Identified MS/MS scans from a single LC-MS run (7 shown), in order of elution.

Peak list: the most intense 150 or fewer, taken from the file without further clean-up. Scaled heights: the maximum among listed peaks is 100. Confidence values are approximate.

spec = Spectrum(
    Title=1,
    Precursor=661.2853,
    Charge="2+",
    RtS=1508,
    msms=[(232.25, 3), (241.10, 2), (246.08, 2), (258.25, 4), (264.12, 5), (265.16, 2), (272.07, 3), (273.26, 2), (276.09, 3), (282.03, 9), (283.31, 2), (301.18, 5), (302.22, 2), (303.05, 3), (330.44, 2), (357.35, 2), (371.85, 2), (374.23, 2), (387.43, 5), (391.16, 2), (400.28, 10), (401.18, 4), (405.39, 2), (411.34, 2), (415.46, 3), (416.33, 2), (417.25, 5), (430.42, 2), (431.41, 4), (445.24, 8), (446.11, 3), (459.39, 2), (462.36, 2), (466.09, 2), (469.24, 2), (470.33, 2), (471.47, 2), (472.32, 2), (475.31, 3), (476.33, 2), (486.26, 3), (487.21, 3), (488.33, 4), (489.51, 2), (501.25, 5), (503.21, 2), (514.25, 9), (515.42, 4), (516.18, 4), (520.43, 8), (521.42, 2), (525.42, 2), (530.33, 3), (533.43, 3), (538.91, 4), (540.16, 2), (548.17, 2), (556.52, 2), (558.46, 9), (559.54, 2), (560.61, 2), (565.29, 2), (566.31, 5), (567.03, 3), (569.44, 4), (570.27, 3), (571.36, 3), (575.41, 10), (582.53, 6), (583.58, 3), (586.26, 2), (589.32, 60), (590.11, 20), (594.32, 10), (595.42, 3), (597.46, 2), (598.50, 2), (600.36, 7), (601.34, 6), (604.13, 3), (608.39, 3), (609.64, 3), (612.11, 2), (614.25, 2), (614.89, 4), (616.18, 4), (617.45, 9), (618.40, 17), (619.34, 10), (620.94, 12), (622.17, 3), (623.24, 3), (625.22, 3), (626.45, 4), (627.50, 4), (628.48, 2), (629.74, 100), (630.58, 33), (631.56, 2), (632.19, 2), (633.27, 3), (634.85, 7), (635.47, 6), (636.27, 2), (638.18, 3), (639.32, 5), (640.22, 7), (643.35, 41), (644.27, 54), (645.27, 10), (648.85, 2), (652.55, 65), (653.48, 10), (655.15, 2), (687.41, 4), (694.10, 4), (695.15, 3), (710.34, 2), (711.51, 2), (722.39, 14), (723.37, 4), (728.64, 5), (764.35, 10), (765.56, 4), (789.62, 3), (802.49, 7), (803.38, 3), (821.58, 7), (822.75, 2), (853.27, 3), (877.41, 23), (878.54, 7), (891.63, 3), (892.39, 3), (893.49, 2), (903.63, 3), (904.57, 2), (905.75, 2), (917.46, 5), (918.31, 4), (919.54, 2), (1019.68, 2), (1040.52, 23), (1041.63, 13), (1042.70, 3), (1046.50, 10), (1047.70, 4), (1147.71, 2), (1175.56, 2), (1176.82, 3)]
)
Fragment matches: y6 = 764.35, y7 = 877.41, y8 = 1040.52, y9++ = 589.32, b3 = 282.03, b4 = 445.24, b5 = 558.46, b6 = 687.41, b7 = 802.49, b8 = 917.46, b9 = 1046.50, b3-H2O = 264.12, a4 = 417.25, prec-H2O++ = 652.55, b5 M+1 = 559.54, b7 M+1 = 803.38, y7 M+1 = 878.54, b8 M+1 = 918.31, y8 M+1 = 1041.63
Suggested sequence: SGHYLEDDEEK 99%
Formula: C55H80N14O24; Observed mass: 1320.556 Da; Residues whose order the peaks leave open: S1-G2, E10-K11

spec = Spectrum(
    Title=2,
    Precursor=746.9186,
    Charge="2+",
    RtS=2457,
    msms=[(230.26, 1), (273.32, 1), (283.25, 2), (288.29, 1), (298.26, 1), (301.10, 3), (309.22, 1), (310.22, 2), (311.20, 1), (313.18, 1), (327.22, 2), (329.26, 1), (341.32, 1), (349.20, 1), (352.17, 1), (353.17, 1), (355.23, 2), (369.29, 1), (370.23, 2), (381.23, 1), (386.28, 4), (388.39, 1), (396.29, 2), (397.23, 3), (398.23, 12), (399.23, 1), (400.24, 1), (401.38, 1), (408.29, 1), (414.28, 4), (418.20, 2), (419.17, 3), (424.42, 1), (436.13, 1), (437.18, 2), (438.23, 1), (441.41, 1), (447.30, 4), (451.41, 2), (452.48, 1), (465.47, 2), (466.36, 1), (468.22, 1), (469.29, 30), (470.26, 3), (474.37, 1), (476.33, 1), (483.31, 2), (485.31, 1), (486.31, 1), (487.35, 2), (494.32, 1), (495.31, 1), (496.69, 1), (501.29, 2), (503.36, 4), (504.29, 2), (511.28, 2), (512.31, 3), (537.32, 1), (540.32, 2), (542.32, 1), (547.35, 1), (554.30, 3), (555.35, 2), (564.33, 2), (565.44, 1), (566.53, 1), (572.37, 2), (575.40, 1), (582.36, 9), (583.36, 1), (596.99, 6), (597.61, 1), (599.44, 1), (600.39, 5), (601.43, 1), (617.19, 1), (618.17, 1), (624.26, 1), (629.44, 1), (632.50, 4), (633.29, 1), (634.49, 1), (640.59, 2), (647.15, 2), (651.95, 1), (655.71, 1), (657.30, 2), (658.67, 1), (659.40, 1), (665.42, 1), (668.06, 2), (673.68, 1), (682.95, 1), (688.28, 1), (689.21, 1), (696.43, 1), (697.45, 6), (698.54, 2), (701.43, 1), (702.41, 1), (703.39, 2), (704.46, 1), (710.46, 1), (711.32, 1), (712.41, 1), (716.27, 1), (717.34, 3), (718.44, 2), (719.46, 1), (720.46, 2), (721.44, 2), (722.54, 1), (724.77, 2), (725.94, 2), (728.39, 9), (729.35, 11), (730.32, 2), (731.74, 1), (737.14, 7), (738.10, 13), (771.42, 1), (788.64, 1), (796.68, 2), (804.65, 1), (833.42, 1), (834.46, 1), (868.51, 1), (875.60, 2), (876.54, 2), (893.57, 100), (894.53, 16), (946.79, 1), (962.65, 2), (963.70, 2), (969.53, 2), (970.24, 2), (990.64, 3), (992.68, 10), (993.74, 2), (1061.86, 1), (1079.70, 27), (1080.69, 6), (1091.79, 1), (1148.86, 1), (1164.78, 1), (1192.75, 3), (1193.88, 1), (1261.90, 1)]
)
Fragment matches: y5 = 503.36, y9 = 893.57, y9++ = 447.30, y10 = 992.68, y11 = 1079.70, y11++ = 540.32, y12 = 1192.75, y12++ = 596.99, y13++ = 632.50, b4 = 301.10, b5 = 414.28, b7 = 600.39, b11 = 990.64, y3-H2O = 327.22, y9-H2O = 875.60, b5-NH3 = 397.23, b6-H2O = 483.31, b7-H2O = 582.36, a5 = 386.28, prec-H2O++ = 738.10, b7-H2O M+1 = 583.36, b7 M+1 = 601.43, y9-H2O M+1 = 876.54, y9 M+1 = 894.53, y10 M+1 = 993.74, y11 M+1 = 1080.69, y12 M+1 = 1193.88
Suggested sequence: TGAAISVPVGHGTLGR 99%
Formula: C64H109N21O20; Observed mass: 1491.823 Da; Residues whose order the peaks leave open: T1-A3, P8-H11, G12-R16

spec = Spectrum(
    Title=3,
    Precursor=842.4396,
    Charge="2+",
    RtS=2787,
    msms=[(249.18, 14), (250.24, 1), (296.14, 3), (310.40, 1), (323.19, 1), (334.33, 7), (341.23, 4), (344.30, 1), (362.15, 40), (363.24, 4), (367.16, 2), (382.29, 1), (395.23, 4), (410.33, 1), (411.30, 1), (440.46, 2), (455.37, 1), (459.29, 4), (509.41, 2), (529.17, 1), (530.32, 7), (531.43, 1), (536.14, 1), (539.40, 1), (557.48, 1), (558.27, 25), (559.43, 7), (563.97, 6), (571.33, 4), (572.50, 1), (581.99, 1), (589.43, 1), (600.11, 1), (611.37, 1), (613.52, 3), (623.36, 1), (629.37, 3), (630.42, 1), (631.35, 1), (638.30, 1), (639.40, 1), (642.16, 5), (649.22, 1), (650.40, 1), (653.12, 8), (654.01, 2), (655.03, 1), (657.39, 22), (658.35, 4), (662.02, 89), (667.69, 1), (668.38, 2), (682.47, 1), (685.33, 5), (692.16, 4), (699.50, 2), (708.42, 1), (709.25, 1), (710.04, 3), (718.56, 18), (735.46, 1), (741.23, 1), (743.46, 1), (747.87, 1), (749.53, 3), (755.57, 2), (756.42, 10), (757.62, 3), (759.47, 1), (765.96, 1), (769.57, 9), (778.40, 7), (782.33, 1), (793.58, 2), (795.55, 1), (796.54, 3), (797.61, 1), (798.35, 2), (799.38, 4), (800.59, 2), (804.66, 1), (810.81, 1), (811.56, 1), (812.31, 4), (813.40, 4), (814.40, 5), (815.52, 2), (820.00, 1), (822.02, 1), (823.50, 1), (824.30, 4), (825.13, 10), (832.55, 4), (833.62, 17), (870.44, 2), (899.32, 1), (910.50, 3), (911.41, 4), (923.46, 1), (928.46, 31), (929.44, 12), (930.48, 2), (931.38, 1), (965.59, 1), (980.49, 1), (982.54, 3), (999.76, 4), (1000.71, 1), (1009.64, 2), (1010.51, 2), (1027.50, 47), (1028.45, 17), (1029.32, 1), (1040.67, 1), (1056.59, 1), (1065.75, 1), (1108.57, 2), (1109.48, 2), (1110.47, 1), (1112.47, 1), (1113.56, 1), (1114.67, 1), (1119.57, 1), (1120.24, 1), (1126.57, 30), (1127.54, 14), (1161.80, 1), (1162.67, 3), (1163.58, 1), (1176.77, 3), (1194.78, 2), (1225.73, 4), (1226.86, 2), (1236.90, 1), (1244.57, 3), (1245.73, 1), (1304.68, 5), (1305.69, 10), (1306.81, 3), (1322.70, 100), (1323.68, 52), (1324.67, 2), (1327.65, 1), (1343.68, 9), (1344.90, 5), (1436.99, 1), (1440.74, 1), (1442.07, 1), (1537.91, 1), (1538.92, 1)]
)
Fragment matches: y3 = 341.23, y5 = 571.33, y6 = 685.33, y7 = 814.40, y8 = 928.46, y9 = 1027.50, y10 = 1126.57, y10++ = 563.97, y11 = 1225.73, y12 = 1322.70, y12++ = 662.02, y13++ = 718.56, b2 = 249.18, b3 = 362.15, b4 = 459.29, b5 = 558.27, b6 = 657.39, b7 = 756.42, b11 = 1244.57, b12 = 1343.68, b14++ = 769.57, y6-NH3 = 668.38, y8-H2O = 910.50, y8-NH3 = 911.41, y10-H2O = 1108.57, y10-NH3 = 1109.48, y12-H2O = 1304.68, y12-NH3 = 1305.69, b9-NH3 = 982.54, a3 = 334.33, a5 = 530.32, a6 = 629.37, prec-H2O++ = 833.62, b3 M+1 = 363.24, b5 M+1 = 559.43, y5 M+1 = 572.50, b6 M+1 = 658.35, y7 M+1 = 815.52, y8 M+1 = 929.44, y9 M+1 = 1028.45, y10-NH3 M+1 = 1110.47, y10 M+1 = 1127.54, y11 M+1 = 1226.86, b11 M+1 = 1245.73, y12-NH3 M+1 = 1306.81, y12 M+1 = 1323.68
Suggested sequence: [Gln->pyro-Glu]-QHIPVVVNENMVGHK 99%
Formula: C74H118N22O21S; Observed mass: 1682.865 Da; Residues whose order the peaks leave open: Q1-H2, G13-H14

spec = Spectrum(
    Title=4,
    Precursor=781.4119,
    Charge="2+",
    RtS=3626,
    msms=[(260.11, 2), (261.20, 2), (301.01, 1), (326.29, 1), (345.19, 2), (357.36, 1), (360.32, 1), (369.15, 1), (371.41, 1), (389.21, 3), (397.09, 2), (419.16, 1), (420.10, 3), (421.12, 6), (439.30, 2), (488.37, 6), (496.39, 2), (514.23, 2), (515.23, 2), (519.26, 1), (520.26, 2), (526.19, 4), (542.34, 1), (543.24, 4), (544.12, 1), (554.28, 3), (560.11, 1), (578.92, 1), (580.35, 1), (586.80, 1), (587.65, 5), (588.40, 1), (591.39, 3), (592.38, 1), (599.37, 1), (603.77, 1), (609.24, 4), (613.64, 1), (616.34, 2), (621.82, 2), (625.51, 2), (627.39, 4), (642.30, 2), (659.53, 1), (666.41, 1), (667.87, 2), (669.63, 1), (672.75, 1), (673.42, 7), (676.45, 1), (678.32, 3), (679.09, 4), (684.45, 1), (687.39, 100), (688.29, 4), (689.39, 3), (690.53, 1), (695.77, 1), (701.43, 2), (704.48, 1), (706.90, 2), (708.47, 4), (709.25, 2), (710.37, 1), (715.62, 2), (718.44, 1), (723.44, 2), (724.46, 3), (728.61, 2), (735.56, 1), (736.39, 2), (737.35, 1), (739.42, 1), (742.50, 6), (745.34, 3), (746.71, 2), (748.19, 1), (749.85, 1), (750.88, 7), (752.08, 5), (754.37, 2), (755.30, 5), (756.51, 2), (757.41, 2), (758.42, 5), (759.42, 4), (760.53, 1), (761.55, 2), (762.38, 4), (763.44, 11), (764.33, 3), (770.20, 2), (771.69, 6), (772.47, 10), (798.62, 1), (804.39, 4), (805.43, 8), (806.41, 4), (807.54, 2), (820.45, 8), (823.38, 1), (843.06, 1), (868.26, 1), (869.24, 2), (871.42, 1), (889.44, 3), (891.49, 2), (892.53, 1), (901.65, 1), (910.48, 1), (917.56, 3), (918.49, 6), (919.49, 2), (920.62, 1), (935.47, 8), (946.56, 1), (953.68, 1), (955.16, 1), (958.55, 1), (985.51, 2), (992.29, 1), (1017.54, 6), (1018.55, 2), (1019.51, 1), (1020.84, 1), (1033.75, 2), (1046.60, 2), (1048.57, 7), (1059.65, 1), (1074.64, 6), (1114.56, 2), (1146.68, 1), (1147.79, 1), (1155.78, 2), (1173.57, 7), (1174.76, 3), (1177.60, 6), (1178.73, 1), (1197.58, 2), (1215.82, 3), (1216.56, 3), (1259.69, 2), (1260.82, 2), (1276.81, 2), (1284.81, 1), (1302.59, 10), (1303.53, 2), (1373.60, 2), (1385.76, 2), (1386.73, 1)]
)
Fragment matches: y2 = 260.11, y3 = 389.21, y4 = 488.37, y5 = 616.34, y6 = 673.42, y7 = 820.45, y8 = 935.47, y9 = 1048.57, y10 = 1177.60, y12++ = 687.39, b5 = 514.23, b6 = 627.39, b7 = 742.50, b8 = 889.44, b10 = 1074.64, b11 = 1173.57, b12 = 1302.59, y8-H2O = 917.56, y11-NH3 = 1259.69, b6-H2O = 609.24, prec-H2O++ = 772.47, b11 M+1 = 1174.76, y10 M+1 = 1178.73, y11-NH3 M+1 = 1260.82, b12 M+1 = 1303.53
Suggested sequence: STPVELDFGQVEKI 99%
Formula: C70H112N16O24; Observed mass: 1560.809 Da; Residues whose order the peaks leave open: S1-T2, P3-V4, K13-I14

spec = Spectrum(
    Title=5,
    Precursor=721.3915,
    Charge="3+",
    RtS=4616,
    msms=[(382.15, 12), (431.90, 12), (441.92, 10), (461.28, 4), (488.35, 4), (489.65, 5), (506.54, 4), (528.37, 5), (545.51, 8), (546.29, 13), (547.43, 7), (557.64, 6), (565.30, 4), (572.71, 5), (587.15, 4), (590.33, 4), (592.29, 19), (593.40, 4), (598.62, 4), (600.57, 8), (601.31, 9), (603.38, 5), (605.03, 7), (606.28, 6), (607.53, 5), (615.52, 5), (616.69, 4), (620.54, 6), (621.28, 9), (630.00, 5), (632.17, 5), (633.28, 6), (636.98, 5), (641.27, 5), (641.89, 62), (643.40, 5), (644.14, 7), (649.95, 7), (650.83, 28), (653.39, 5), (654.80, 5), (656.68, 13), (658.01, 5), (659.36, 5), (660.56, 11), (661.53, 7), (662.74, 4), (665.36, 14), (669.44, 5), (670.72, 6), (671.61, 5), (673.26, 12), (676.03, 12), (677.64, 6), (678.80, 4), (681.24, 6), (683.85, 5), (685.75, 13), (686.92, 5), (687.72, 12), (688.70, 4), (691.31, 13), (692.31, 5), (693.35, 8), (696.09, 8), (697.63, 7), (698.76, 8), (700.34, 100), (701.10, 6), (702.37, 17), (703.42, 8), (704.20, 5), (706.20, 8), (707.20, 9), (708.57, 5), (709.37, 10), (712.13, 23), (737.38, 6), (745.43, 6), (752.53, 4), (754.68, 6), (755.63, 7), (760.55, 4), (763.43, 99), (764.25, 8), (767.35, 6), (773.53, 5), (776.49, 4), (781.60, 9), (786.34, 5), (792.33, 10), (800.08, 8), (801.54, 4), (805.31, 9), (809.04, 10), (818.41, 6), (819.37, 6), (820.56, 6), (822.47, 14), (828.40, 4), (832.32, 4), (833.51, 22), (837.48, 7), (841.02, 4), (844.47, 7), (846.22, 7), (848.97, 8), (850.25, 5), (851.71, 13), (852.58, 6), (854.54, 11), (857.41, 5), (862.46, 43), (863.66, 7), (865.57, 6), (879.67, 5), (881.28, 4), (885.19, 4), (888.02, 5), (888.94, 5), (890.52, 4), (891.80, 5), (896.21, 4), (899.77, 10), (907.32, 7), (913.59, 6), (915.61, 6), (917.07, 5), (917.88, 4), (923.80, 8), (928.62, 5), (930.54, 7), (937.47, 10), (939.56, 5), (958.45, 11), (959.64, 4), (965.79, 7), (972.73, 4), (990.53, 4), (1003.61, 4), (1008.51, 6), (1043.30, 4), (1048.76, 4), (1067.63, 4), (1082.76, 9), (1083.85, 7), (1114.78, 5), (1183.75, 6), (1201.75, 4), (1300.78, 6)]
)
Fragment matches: y5 = 565.30, y7 = 763.43, y8 = 862.46, y8++ = 431.90, y13++ = 665.36, y16++ = 809.04, b5 = 546.29, b8 = 833.51, b9 = 930.54, b12++ = 601.31, b13 = 1300.78, b13++ = 650.83, b14++ = 700.34, b18++ = 937.47, b12-H2O++ = 592.29, b13-H2O++ = 641.89, y7 M+1 = 764.25
Suggested sequence: EVFGIDATPIASVVPTYLGGR 90%
Formula: C99H156N24O30; Observed mass: 2161.153 Da; Residues whose order the peaks leave open: E1-I5, D6-T8, I10-S12, P15-T16, Y17-L18, G19-R21

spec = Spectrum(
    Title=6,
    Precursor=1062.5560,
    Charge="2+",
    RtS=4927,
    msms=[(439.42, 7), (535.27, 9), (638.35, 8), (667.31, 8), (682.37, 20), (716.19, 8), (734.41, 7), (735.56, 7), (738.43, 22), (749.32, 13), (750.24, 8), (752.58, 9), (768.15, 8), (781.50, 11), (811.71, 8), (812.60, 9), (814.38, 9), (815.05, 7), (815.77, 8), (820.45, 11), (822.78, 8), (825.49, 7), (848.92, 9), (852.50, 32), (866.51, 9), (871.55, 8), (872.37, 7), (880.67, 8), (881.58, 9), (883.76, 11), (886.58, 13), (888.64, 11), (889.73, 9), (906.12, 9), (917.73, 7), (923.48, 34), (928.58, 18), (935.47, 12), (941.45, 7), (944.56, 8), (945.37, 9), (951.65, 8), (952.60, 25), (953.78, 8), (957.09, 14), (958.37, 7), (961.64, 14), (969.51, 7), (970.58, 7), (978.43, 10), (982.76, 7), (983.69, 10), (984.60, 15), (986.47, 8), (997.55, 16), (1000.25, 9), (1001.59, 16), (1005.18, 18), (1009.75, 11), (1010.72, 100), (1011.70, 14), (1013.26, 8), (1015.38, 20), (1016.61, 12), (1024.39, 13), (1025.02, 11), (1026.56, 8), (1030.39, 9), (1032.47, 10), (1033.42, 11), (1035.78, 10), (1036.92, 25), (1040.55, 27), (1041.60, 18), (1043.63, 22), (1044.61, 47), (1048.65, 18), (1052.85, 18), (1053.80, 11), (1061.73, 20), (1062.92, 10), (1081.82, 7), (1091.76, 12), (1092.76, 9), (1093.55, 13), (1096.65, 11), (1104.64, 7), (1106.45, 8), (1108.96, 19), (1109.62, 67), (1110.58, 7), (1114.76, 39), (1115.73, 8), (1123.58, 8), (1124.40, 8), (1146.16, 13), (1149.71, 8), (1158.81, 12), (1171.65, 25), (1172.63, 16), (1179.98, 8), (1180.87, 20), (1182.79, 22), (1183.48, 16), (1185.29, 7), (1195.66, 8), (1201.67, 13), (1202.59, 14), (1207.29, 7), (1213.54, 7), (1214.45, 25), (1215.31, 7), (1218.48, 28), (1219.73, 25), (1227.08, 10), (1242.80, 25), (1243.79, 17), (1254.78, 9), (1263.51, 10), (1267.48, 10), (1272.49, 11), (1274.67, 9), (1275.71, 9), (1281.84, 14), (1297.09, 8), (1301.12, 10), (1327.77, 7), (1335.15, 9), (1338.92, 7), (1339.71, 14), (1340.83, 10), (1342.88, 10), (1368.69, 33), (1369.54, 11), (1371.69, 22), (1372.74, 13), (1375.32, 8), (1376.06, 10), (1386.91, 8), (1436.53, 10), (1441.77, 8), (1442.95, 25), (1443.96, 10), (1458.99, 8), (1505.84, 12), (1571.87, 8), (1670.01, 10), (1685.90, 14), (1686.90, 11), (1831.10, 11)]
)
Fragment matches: y7 = 852.50, y8 = 923.48, y9 = 1010.72, y10 = 1109.62, y12 = 1281.84, y13 = 1368.69, b8 = 944.56, b10 = 1114.76, b11 = 1201.67, b7-H2O = 825.49, b9-H2O = 997.55, b10-H2O = 1096.65, y6 or b6-H2O = 738.43, y9 M+1 = 1011.70, y10 M+1 = 1110.58, b10 M+1 = 1115.73, y13 M+1 = 1369.54
Suggested sequence: LLDIDWSTAVSANPYLAFK 99%
Formula: C100H150N22O29; Observed mass: 2123.097 Da; Residues whose order the peaks leave open: L1-W6, N13-K19

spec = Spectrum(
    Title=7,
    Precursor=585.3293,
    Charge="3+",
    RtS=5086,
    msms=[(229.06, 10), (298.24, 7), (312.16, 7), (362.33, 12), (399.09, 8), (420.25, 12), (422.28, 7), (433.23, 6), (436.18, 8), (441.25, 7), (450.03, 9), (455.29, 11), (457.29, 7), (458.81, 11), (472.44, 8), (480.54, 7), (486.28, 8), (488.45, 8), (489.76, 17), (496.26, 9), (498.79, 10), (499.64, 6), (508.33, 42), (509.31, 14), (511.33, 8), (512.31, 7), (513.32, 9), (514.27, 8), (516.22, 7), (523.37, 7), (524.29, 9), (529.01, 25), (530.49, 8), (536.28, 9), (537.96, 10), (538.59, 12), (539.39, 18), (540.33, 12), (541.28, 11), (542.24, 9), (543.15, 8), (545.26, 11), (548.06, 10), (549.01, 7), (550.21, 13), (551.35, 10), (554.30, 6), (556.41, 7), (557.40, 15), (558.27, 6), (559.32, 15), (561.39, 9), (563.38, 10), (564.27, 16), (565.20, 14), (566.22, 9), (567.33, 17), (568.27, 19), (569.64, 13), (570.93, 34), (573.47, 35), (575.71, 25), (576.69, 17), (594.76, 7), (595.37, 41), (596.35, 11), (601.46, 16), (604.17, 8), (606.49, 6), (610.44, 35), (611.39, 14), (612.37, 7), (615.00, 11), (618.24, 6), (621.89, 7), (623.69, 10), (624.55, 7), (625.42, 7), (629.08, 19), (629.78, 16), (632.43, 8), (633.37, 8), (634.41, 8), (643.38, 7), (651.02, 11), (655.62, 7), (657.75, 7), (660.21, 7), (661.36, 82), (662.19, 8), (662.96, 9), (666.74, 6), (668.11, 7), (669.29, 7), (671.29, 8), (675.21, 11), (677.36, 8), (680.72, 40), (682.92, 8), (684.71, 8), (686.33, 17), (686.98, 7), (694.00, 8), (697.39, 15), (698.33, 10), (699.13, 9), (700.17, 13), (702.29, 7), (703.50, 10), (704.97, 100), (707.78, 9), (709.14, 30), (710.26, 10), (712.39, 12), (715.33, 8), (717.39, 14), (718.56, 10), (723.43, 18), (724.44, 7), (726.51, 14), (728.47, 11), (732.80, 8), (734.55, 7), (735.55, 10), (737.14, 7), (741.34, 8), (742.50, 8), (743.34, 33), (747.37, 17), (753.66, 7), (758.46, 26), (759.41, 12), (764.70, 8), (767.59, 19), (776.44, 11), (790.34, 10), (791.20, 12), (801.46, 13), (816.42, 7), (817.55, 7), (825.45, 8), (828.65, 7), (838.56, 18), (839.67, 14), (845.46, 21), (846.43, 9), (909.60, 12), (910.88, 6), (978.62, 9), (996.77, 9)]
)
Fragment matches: y2 = 312.16, y4 = 508.33, y5 = 595.37, y6 = 758.46, y7 = 845.46, y8++ = 458.81, y14++ = 743.34, b5 = 539.39, b6 = 610.44, b7 = 723.43, b8 = 838.56, b9 = 909.60, b9++ = 455.29, b10++ = 498.79, y4 M+1 = 509.31, y5 M+1 = 596.35, b6 M+1 = 611.39, b7 M+1 = 724.44, y6 M+1 = 759.41, y7 M+1 = 846.43
Suggested sequence: RIGVLALDASYSPVHR 99%
Formula: C78H128N24O22; Observed mass: 1752.966 Da; Residues whose order the peaks leave open: R1-I2, G3-L5, P13-V14, H15-R16

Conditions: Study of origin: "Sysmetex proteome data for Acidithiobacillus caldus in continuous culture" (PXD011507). Sample: Acidithiobacillus caldus. Experimental condition: strain: DSM 8584; genome: GCF_000175575.2; setting: axenic continuous culture, 38 °C; medium: Mackintosh basal salt medium with 5 mM potassium tetrathionate, pH 2.0. The protease here was trypsin. Tandem mass spectra were obtained on LTQ Orbitrap Elite by means of CID fragmentation. Low-resolution MS/MS; allow 0.5 m/z on fragment masses.